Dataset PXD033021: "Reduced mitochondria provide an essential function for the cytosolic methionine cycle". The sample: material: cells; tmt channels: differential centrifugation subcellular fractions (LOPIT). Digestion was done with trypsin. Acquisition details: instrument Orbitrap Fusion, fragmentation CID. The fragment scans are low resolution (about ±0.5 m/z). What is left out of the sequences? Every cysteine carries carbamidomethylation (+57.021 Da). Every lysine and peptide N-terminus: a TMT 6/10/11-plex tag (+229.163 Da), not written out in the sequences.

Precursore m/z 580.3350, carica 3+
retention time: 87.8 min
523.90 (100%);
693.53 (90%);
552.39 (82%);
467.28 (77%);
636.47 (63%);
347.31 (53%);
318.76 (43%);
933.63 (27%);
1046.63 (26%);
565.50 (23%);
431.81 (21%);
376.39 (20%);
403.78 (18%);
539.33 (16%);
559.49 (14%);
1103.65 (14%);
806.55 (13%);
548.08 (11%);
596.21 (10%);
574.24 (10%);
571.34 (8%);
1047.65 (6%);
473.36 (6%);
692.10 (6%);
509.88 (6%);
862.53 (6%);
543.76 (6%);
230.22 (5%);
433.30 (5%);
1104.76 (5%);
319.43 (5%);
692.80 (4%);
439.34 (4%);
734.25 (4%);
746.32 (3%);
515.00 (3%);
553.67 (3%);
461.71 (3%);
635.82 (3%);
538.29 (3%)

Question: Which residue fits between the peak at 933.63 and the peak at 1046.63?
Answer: Measured gap 113.00 versus residue mass 113.08: a match to leucine or isoleucine (L/I).

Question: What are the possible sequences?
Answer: VQYNQAIGPYK
Estimated probability: 0.99
Runners-up: -

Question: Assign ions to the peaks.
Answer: y3++ (318.76) | y4++ (347.31) | y1 (376.39) | y5++ (403.78) | b5++ (431.81) | b6++ (467.28) | b7-H2O++ (515.00) | b7++ (523.90) | y2 (539.33) | b8++ (552.39) | y3 (636.47) | y4 (693.53) | y5 (806.55) | b5 (862.53) | b6 (933.63) | b7 (1046.63) | b7 isotope (1047.65) | b8 (1103.65) | b8 isotope (1104.76)

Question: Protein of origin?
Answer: Glutamate dehydrogenase (PAPYR_6291, A0ABQ8UHX7), residues 80 to 90; the same sequence is also encoded elsewhere (other genes: 1).

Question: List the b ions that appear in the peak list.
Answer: b5, b6, b7 and b8.